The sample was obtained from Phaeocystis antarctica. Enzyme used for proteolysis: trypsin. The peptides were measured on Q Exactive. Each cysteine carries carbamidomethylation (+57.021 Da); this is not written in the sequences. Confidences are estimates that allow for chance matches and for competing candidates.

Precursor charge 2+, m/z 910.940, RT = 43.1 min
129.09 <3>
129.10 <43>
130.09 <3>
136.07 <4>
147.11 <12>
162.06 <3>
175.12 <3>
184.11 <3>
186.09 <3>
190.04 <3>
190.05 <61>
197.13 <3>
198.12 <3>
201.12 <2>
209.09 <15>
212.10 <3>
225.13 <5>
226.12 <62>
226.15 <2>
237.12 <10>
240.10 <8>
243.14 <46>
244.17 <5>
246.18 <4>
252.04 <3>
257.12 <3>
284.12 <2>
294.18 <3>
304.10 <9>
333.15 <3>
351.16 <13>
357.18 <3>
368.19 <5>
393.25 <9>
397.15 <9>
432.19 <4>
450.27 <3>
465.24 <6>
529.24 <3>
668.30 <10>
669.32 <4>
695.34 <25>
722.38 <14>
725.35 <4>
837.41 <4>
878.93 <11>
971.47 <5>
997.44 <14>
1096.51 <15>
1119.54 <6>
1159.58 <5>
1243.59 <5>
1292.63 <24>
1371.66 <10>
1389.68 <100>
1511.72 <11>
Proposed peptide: [Acetyl]-M[Oxidation]NKPPVVCDNGTGFVK
Reliability: 0.99
Mods: acetylation on the N-terminus and oxidation on M1; Elemental formula: C78H125N21O25S2; Calculated monoisotopic mass: 1819.8597 Da; Explained intensity: 66%; From protein: Actin-related protein 2 (PANT1444_LOCUS11804, A0A7S0ES19); Position in protein: 1-16; Taxon: Phaeocystis antarctica; Measured neutral mass: 1819.865 Da
Interpreted peaks:
- y1, 147.11
- y2, 246.18
- y3, 393.25
- y4, 450.27
- y7, 722.38
- y8, 837.41
- y9, 997.44
- y10, 1096.51
- y12, 1292.63
- y13, 1389.68
- y13++, 695.34
- b1, 190.05
- b2, 304.10
- b3, 432.19
- b4, 529.24
- y1-H2O, 129.10
- y1-NH3, 130.09
- b2-CH4SO, 240.10
- b3-CH4SO, 368.19
- b4-CH4SO, 465.24
- a1, 162.06
- internal-PV, 197.13
- internal-KP, 226.15
- internal-NK, 243.14
- internal-PPV, 294.18
- internal-PPVVCD, 668.30